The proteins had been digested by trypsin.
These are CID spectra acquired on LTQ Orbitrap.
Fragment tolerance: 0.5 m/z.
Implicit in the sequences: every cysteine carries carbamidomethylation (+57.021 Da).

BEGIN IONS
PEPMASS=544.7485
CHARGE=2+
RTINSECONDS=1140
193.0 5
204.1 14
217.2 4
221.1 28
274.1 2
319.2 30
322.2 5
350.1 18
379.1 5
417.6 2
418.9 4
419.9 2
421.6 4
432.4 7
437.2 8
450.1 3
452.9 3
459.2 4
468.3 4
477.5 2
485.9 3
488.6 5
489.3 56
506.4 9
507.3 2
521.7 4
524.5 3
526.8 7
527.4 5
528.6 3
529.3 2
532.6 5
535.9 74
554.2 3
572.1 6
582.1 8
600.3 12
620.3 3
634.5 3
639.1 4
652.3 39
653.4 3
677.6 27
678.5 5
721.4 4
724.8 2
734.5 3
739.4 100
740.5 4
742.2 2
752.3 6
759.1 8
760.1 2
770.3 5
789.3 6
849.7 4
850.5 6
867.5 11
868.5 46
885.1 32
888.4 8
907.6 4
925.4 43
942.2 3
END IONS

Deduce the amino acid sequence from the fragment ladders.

Precursor m/z 544.7485, charge 2+, neutral mass 1087.482 Da.

y ladder (C-terminus first), start = water + proton (19.018):
y2 204.1: +185.1 = a gap (could be A + N, or G + K/Q, in either order)
y3 319.2: +115.1 = D
y4 432.4: +113.2 = L/I
y5 489.3: +56.9 = G
y6 652.3: +163.0 = Y
y7 739.4: +87.1 = S
y8 868.5: +129.1 = E
y9 925.4: +56.9 = G
MH+ - last y ion: 163.1 = Y

b series, N-terminal end first, starting from the mass of a proton (1.007):
b2 221.1: +220.1 = a gap (could be G + Y, in either order)
b3 350.1: +129.0 = E
b4 437.2: +87.1 = S
b5 600.3: +163.1 = Y
b7 770.3: +170.0 = a gap (could be A + V, or G + L/I, in either order)
From: last b ion; to: whole peptide (MH+ - H2O); difference: 300.2 = a gap (could be H + Y, or N + W, in either order)

These steps get as far as YGESYGLD<gap 185.1>, leaving the gaps open. Any L could be I.

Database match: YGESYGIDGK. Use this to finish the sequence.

GK accounts for the 185.1 gap (calc. 185.116).
Total: 1087.482 Da calculated, 1087.482 Da from the precursor.

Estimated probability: 99%
Assignments:
y2 +GK	204.1
y3 +D	319.2
y4 +I	432.4
y5 +G	489.3
y6 +Y	652.3
y7 +S	739.4
y8 +E	868.5
y9 +G	925.4
b2 +YG	221.1
b3 +E	350.1
b4 +S	437.2
b5 +Y	600.3
b7 +GI	770.3
y7-H2O	721.4
y8-H2O	850.5
b5-H2O	582.1
b7-H2O	752.3
b8-H2O	867.5
a2	193.0
a3	322.2
prec-H2O++	535.9
y6 M+1	653.4
y7 M+1	740.5